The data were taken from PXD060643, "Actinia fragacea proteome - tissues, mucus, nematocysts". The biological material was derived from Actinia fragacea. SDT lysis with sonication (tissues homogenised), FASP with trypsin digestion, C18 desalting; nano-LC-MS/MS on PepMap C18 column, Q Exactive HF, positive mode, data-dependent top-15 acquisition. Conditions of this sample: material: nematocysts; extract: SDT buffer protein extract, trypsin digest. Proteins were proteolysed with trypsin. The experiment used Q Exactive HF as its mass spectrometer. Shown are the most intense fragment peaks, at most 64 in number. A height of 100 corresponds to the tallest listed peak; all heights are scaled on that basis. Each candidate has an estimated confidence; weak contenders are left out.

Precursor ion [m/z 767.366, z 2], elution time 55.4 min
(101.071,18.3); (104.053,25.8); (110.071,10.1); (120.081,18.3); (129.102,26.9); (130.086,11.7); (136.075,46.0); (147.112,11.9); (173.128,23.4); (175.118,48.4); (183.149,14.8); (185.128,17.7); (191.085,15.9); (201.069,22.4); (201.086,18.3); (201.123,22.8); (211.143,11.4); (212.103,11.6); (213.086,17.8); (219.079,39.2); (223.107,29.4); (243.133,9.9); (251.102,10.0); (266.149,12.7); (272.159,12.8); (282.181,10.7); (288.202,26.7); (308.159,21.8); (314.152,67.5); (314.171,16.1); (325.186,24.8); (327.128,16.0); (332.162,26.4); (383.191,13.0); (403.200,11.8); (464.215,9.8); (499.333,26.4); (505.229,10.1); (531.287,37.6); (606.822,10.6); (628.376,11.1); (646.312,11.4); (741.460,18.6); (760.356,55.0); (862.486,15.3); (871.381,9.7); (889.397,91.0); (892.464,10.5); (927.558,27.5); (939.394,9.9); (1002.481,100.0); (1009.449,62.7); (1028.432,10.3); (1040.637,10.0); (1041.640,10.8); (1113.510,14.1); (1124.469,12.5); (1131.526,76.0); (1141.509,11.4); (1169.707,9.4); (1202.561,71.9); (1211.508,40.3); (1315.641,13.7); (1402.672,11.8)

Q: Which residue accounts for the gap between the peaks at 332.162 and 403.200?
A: The gap amounts to 71.038; the matching residue is alanine (A) at residue mass 71.037.

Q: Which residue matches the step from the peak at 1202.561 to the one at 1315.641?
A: The gap comes to 113.080. The residue that fits is leucine or isoleucine (L/I), residue mass 113.084.

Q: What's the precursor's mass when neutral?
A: The expression (m/z − 1.00728) × 2 evaluates to 1532.717 Da.

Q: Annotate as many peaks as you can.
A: 175.118 -> y1 | 288.202 -> y2 | 531.287 -> y4 | 646.312 -> y5 | 760.356 -> y6 | 889.397 -> y7 | 1002.481 -> y8 | 1131.526 -> y9 | 1202.561 -> y10 | 1315.641 -> y11 | 1402.672 -> y12 | 219.079 -> b2 | 332.162 -> b3 | 403.200 -> b4 | 1113.510 -> y9-H2O | 201.069 -> b2-H2O | 314.152 -> b3-H2O | 871.381 -> b8-NH3 | 191.085 -> a2 | 173.128 -> int SL-CO | 185.128 -> int LA | 201.086 -> int AE | 201.123 -> int SL | 243.133 -> int EL | 272.159 -> int SLA | 314.171 -> int LAE | 104.053 -> imm(M)

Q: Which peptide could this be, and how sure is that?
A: MSLAELENDNEIR
Confidence: 99%

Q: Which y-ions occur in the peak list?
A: y1, y2, y4, y5, y6, y7, y8, y9, y10, y11 and y12.

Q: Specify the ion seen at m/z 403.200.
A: It is b4 at m/z 403.200: the first 4 residues (MSLA), charge 1+.

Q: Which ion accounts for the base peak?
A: m/z 1002.481 is identified as y8, representing the last 8 residues (LENDNEIR), charge 1+.

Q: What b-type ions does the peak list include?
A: b2, b3 and b4.